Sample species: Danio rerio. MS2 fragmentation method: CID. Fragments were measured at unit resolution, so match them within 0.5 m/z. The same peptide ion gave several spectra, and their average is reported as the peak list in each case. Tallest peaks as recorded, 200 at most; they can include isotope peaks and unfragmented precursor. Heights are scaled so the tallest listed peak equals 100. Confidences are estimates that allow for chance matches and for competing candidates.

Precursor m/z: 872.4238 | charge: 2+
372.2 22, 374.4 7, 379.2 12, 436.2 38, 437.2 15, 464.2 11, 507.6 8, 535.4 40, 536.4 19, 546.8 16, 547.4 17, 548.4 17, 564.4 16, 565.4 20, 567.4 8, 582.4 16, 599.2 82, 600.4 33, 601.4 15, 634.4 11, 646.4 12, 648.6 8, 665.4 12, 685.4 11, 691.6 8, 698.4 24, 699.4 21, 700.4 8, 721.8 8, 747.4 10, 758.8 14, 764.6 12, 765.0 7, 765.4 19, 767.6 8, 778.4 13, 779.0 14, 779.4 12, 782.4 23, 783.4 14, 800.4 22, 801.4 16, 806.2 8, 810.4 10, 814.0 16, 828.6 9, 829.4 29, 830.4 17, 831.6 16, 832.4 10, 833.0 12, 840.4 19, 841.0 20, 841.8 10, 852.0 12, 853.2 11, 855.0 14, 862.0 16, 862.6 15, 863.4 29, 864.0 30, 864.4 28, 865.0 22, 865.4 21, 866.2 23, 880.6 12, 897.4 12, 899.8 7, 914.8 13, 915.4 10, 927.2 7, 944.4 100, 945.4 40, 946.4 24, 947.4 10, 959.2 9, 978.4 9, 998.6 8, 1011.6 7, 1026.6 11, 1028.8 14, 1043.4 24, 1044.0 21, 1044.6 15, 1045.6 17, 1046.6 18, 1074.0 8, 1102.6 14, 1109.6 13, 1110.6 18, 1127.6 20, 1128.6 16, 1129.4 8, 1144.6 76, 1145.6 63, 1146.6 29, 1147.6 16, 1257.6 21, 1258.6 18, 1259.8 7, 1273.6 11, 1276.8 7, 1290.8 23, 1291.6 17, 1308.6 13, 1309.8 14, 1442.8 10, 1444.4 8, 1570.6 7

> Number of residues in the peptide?
Length: 16 residues.

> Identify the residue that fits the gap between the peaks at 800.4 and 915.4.
Delta = 115.0; match: aspartate (D) (residue mass 115.0).

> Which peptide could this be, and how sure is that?
1. TSIGQITVDMVYGGM[Oxidation]R - 99%

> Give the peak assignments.
y3 379.2, y4 436.2, y4 M+1 437.2, b6-H2O 582.4, y5 599.2, y6 698.4, y13²⁺ 721.8, y14²⁺ 778.4, b8-H2O 782.4, b8 800.4, y7 829.4, y7 M+1 830.4, parent-H2O²⁺ 863.4, b9-H2O 897.4, b9 915.4, y8-NH3 927.2, y8 944.4, y8 M+1 945.4, y9 1043.4, b10 1046.6, y10 1144.6, y11 1257.6, y11 M+1 1258.6, b12 1308.6, y13 1442.8

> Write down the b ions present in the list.
b8, b9, b10 and b12.

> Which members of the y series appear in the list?
y3, y4, y5, y6, y7, y8, y9, y10, y11, y13 and y14.

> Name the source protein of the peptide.
Citrate synthase, mitochondrial (cs, Q7ZVY5), residues 60 to 75.

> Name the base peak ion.
The ion y8 accounts for m/z 944.4: the last 8 residues (DMVYGGMR), charge 1+.